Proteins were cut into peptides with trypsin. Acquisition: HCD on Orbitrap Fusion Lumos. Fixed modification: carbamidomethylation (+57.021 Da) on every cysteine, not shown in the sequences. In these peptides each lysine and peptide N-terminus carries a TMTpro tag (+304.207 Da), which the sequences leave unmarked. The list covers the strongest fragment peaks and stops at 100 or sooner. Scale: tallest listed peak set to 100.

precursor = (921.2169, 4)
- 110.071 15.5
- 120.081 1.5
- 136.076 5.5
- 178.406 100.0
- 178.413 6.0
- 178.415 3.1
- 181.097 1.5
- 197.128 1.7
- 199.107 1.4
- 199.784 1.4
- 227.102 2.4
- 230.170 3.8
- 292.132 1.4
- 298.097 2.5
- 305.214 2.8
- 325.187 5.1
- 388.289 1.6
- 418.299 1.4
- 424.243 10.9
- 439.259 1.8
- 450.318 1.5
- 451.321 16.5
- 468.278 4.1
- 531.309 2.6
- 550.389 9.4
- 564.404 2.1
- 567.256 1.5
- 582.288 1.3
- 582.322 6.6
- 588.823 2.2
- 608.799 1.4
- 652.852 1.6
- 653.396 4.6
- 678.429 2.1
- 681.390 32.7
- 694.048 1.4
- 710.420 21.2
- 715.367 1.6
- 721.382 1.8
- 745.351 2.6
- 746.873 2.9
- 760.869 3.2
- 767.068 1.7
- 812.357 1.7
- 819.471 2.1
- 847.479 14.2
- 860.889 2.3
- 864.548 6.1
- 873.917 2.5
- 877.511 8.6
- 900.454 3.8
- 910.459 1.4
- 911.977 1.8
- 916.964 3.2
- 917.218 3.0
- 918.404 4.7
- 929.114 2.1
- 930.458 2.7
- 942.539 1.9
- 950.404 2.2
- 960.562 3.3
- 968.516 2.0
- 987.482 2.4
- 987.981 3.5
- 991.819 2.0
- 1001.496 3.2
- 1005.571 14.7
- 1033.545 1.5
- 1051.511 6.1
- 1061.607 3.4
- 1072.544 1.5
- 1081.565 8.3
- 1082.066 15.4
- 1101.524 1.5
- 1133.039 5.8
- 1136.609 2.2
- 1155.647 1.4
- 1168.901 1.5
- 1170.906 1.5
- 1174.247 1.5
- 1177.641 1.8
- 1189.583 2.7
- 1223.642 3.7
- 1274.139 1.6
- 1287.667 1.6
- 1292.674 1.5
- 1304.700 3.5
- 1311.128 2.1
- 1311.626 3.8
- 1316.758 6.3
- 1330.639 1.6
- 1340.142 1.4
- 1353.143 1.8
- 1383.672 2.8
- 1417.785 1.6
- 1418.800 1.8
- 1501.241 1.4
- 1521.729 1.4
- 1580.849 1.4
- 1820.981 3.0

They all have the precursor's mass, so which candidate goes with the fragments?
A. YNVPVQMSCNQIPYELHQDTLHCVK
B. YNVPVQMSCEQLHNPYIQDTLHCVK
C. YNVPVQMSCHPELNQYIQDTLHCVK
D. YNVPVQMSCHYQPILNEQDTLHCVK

Which one? C, YNVPVQMSCHPELNQYIQDTLHCVK. Matched fragment ions of the b and y series: 24 for A, 27 for B, 35 for C and 26 for D.

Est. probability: 99%
Peak annotations: immonium H 110.071; immonium Y 136.076; int(VP) 197.128; int(PE-CO) 199.107; int(PE) 227.102; int(QY) 292.132; int(CH) 298.097; cleaved tag 305.214; int(PVQ) 325.187; y4²⁺ 424.243; y1 451.321; b1 468.278; y6²⁺ 531.309; y2 550.389; int(PELNQ) 582.288; b2 582.322; y7²⁺ 588.823; y8²⁺ 652.852; a3 653.396; b3 681.390; y3 710.420; y15³⁺ 721.382; int(PELNQY) 745.351; b10²⁺ 760.869; y16³⁺ 767.068; y4 847.479; b12²⁺ 873.917; b5 877.511; y12²⁺ 911.977; p-NH3⁴⁺ 916.964; p-NH3⁴⁺ 13C 917.218; b13²⁺ 930.458; y5 960.562; y13²⁺ 968.516; b14²⁺ 987.482; b14²⁺ 13C 987.981; b6 1005.571; b15²⁺ 1051.511; y6 1061.607; y15²⁺ 1081.565; y15²⁺ 13C 1082.066; b16²⁺ 1133.039; b7 1136.609; b17²⁺ 1189.583; b8 1223.642; y8-NH3 1287.667; y8 1304.700; b19²⁺ 1311.128; b19²⁺ 13C 1311.626; y19-NH3²⁺ 1330.639; b20-NH3²⁺ 1353.143; b9 1383.672; y9 1417.785; y9 13C 1418.800; y22²⁺ 1501.241; y10 1580.849